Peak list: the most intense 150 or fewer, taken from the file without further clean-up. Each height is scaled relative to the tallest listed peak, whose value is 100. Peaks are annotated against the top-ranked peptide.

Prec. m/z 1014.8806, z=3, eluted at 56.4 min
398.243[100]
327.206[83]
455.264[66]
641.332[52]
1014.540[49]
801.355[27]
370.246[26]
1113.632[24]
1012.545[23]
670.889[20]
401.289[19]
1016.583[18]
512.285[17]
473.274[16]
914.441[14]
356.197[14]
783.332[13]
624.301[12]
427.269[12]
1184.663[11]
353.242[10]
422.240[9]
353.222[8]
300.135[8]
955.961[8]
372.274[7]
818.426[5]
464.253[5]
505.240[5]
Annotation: 401.29 y(3) +LLR; 1016.58 y(9); 1113.63 y(10) +P; 1184.66 y(11) +A; 670.89 y(12) 2+ +R; 327.21 b(3) +IVN; 398.24 b(4) +A; 455.26 b(5) +G; 512.29 b(6) +G; 641.33 b(7) +E; 801.36 b(8) +C[Carbamidomethyl]; 914.44 b(9) +L; 624.30 b(7)-NH3; 370.25 a(4); 427.27 a(5)
Suggested sequence: IVNAGGEC[Carbamidomethyl]LTFDQLALRAPTGENTILLR
Estimated probability: 90%
Competing matches: none close
Modified residues: carbamidomethylation on C8
Formula: C132H220N38O42S
Mass error: +7.6 ppm
Order not shown by the fragments: I1-N3, T10-L16, T20-I25, L26-R28

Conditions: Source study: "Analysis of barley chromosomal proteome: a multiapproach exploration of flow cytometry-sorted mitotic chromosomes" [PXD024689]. The biological material was derived from Hordeum vulgare. Recorded for this sample: strain: Morex. The protease here was trypsin. Instrument = maXis.